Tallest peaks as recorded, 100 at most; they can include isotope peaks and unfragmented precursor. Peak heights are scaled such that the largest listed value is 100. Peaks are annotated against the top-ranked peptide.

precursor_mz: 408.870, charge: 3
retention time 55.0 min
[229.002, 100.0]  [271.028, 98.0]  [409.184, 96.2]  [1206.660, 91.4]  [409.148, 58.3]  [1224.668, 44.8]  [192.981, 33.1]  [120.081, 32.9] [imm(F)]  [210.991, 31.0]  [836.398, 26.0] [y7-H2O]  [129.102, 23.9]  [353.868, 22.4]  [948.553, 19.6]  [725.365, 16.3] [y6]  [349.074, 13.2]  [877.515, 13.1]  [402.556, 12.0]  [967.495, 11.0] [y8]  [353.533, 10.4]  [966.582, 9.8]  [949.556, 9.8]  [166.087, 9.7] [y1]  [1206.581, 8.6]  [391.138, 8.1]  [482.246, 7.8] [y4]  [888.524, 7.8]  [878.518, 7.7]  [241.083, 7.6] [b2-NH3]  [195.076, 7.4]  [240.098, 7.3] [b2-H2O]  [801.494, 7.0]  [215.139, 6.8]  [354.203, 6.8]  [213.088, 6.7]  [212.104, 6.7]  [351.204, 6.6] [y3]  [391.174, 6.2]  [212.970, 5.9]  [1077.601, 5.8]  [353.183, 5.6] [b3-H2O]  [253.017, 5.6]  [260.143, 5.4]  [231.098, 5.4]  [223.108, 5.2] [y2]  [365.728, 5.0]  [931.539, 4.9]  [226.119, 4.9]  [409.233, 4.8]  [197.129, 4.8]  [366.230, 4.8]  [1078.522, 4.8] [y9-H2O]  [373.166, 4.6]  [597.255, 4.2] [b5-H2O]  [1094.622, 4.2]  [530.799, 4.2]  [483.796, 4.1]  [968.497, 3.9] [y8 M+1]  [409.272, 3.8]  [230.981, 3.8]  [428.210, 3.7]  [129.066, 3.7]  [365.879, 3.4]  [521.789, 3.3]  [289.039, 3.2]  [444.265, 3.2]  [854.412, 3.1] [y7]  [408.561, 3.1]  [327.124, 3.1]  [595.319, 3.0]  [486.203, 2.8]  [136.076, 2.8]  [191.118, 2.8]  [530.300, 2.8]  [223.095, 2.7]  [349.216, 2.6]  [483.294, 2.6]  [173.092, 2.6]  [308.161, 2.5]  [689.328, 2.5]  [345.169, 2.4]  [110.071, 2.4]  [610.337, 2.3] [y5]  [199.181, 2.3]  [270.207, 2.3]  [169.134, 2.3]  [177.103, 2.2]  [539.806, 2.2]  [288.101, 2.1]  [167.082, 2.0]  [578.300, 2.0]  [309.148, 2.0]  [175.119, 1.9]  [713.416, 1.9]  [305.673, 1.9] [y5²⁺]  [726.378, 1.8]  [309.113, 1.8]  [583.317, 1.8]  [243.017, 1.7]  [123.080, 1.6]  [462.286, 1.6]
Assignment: QEIEDKMKGF (near certain, 99%)
Modifications: none
Theoretical neutral mass: 1223.5856 Da
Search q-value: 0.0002
Order taken from the database: Q1-E2

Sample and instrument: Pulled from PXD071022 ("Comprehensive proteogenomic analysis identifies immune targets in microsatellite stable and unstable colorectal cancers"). In terms of species, the sample is from Homo sapiens. Experimental condition: material: primary tumor tissue (colon); clinical group: colorectal signet ring cell carcinoma; extract: HLA class I peptides (W6/32 immunoprecipitation). Undigested sample; no protease applied. Acquisition instrument: Orbitrap Ascend.